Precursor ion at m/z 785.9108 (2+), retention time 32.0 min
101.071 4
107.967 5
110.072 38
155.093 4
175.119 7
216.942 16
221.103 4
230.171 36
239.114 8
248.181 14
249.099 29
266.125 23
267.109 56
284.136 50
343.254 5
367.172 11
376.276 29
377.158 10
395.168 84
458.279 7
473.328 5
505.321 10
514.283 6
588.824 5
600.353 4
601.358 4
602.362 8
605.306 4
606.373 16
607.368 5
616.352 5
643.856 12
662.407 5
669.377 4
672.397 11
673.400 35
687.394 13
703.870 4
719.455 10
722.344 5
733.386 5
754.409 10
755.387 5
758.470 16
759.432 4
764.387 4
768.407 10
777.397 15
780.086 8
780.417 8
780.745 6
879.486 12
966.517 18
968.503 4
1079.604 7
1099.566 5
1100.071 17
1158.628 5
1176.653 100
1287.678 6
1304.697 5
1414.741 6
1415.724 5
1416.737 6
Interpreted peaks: 101.071 = immonium Q, 110.072 = immonium H, 230.171 = whole tag, 239.114 = a2, 249.099 = b2-18, 266.125 = int. HQ, 267.109 = b2, 367.172 = a3, 376.276 = y1, 377.158 = b3-18, 395.168 = b3, 505.321 = y2, 588.824 = y8^2, 605.306 = b5, 606.373 = y3, 643.856 = y9-18^2, 719.455 = y4, 777.397 = prec-17^2, 879.486 = y5, 966.517 = y6, 1079.604 = y7, 1158.628 = y8-18, 1176.653 = y8, 1287.678 = y9-17, 1304.697 = y9
Best match: [Acetyl]-SHQPLSC[Carbamidomethyl]LTEK[TMT6plex] - firm
Mass error: +3.0 ppm | Share of listed intensity explained: 62% | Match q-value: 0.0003 | Neutral mass: 1569.807 Da | Residues the ladder does not order: S1-H2

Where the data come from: Sampled organism(s): Rattus norvegicus. Experimental condition: material: adenohypophysis; multiplexed conditions: negative control and GnRH (gonadorelin) treated. The protease here was trypsin. MS/MS on Q Exactive HF, fragmentation by HCD.